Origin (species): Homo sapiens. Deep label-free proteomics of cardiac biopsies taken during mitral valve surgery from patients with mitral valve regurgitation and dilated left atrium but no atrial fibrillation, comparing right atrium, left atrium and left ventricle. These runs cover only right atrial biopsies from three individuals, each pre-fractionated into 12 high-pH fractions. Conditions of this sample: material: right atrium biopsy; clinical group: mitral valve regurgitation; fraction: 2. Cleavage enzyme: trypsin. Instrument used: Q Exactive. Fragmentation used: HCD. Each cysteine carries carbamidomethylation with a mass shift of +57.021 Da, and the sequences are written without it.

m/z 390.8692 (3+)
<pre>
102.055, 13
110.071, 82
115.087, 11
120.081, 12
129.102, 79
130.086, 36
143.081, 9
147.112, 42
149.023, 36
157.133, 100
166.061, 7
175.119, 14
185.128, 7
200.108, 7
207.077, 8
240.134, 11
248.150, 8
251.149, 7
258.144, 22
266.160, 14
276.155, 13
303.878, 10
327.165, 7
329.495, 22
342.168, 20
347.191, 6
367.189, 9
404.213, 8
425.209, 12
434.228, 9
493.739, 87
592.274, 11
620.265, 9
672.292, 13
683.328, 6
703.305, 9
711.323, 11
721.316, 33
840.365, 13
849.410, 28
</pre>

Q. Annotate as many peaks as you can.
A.
E immonium: 102.055
H immonium: 110.071
y1-18: 129.102
y1-17: 130.086
y1: 147.112
a2: 157.133
b2: 185.128
internal IH: 251.149
y2-18: 258.144
internal HK: 266.160
y2: 276.155
y8^3+: 329.495
y9^3+: 367.189
y7^2+: 425.209
y8^2+: 493.739
y5: 592.274
y6-18: 703.305
y6: 721.316
y7: 849.410

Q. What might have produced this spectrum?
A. AIHKEGCVEK, 99%